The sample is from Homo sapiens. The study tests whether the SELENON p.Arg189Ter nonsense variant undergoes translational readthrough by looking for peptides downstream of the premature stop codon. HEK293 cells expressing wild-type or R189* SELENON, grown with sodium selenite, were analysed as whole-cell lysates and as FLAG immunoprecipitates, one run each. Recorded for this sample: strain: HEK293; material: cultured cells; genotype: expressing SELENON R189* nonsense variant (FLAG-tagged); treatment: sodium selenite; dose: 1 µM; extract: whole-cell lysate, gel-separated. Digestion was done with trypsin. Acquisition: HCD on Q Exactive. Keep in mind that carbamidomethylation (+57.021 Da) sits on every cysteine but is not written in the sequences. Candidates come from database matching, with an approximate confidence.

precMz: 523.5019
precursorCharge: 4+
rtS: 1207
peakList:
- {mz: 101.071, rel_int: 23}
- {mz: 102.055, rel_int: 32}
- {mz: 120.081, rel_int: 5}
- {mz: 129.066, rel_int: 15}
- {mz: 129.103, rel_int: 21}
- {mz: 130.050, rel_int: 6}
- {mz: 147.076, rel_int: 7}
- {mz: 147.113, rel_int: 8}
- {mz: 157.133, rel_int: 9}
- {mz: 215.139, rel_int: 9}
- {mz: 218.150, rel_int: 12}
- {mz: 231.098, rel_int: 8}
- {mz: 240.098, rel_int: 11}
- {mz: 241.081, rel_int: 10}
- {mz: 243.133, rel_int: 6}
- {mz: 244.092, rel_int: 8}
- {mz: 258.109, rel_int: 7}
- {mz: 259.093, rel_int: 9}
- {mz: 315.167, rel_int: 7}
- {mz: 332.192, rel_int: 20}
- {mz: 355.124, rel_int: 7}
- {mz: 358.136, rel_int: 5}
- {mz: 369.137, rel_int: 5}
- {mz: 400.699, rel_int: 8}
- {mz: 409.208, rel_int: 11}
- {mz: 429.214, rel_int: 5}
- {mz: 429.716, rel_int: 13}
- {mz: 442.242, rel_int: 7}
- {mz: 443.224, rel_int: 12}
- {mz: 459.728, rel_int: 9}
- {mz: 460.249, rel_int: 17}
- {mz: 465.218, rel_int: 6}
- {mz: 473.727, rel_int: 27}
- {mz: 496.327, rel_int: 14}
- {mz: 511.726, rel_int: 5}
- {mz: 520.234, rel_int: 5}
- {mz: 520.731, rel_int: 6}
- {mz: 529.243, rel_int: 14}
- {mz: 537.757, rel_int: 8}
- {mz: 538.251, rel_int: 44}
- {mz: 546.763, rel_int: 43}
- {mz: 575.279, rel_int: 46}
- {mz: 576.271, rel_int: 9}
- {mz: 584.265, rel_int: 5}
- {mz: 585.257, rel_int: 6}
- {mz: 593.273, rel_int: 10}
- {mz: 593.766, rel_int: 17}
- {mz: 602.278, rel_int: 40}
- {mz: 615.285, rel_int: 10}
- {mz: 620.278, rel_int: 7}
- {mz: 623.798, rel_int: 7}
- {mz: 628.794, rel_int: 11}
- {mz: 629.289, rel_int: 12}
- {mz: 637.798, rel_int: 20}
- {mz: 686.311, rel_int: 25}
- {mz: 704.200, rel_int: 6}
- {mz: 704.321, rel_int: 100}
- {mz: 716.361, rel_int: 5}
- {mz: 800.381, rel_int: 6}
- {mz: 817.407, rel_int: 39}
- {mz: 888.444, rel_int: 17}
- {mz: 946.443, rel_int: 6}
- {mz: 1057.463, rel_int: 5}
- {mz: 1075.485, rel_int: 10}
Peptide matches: {"KKEENSTEEQALEDQNAK": "near certain"}
PTMs: none; Formula: C84H139N25O37; Calculated mass: 2089.9764 Da; Error: +1.0 ppm; Share of listed intensity explained: 76%; Bonds covered: 14 of 17; Species: Homo sapiens; Neutral mass: 2089.978 Da
Marked peaks: 101.071 is immonium Q, 102.055 is immonium E, 129.103 is b2++, 147.113 is y1+, 215.139 is int. LE-CO, 218.150 is y2+, 231.098 is int. TE, 240.098 is int. EQ-H2O, 241.081 is int. EE-H2O, 243.133 is int. LE, 244.092 is int. EN, 258.109 is int. EQ, 259.093 is int. EE, 315.167 is b5++, 332.192 is y3+, 358.136 is int. DQN, 409.208 is b7++, 442.242 is y4-H2O+, 443.224 is y4-NH3+, 460.249 is y4+, 465.218 is b8-NH3++, 473.727 is b8++, 529.243 is b9-H2O++, 538.251 is b9++, 575.279 is y5+, 593.273 is b10-H2O++, 593.766 is b10-NH3++, 602.278 is b10++, 628.794 is b11-H2O++, 629.289 is b11-NH3++, 637.798 is b11++, 686.311 is y6-H2O+, 704.321 is y6+, 716.361 is b6+, 800.381 is b7-NH3+, 817.407 is b7+, 888.444 is y8+, 946.443 is b8+, 1075.485 is b9+